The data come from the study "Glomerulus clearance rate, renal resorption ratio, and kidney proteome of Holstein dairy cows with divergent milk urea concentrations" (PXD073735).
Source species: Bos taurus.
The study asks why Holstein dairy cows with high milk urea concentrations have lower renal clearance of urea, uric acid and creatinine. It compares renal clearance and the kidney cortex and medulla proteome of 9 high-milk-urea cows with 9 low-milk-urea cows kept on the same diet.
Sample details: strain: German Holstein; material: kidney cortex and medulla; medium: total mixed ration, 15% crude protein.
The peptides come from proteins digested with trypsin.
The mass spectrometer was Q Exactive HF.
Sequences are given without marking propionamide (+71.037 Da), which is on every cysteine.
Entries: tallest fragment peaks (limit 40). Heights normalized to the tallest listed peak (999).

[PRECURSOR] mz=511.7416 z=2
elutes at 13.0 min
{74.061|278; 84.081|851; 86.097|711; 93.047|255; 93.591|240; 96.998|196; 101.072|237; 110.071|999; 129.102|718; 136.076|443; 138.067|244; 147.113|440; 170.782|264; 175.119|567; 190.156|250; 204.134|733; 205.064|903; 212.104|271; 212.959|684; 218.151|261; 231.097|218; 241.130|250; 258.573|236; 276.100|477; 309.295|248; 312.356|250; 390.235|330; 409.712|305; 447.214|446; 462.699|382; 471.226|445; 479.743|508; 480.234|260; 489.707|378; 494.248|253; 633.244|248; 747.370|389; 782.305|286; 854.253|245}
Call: M[Oxidation]GAYGHSVGK [near certain, 99%]
Chemical formula: C43H67N13O14S
Theoretical neutral mass: 1021.4651 Da
Precursor error: +3.5 ppm
Bond coverage: 5 of 9
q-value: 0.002
Source protein: Kynureninase (KYNU, A0A3Q1MGN6)
Protein positions: 129-138
Precursor neutral mass: 1021.469 Da
Order not shown by the fragments: M1-G2, Y4-H6, S7-V8
Interpreted peaks:
mz,ion
147.113,y(1)
204.134,y(2)
390.235,y(4)
409.712,y(8)^2
205.064,b(2)
276.100,b(3)
633.244,b(6)
129.102,y(1)-H2O
212.104,b(3)-CH4SO
479.743,precursor-CH4SO^2
84.081,K-NH3 immonium
110.071,H immonium
136.076,Y immonium